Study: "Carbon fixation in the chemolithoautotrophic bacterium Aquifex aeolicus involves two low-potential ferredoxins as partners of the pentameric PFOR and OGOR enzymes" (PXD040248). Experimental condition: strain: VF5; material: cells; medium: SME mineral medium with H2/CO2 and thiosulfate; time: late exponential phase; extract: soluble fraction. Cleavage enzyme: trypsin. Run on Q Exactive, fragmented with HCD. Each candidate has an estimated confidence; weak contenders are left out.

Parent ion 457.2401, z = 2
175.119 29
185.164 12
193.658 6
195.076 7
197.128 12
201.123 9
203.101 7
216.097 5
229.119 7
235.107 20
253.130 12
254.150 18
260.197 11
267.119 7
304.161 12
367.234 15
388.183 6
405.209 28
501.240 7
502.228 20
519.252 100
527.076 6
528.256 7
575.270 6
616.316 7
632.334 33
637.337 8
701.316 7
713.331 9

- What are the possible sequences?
  (pyro)-QGIINTER [very high]

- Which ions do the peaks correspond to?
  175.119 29 y(1)
185.164 12 ?
193.658 6 ?
195.076 7 ?
197.128 12 ?
201.123 9 ?
203.101 7 ?
216.097 5 internal NT
229.119 7 ?
235.107 20 ?
253.130 12 ?
254.150 18 a(3)
260.197 11 ?
267.119 7 ?
304.161 12 y(2)
367.234 15 ?
388.183 6 y(3)-NH3
405.209 28 y(3)
501.240 7 y(4)-H2O
502.228 20 y(4)-NH3
519.252 100 y(4)
527.076 6 ?
528.256 7 ?
575.270 6 ?
616.316 7 ?
632.334 33 y(5)
637.337 8 ?
701.316 7 ?
713.331 9 ?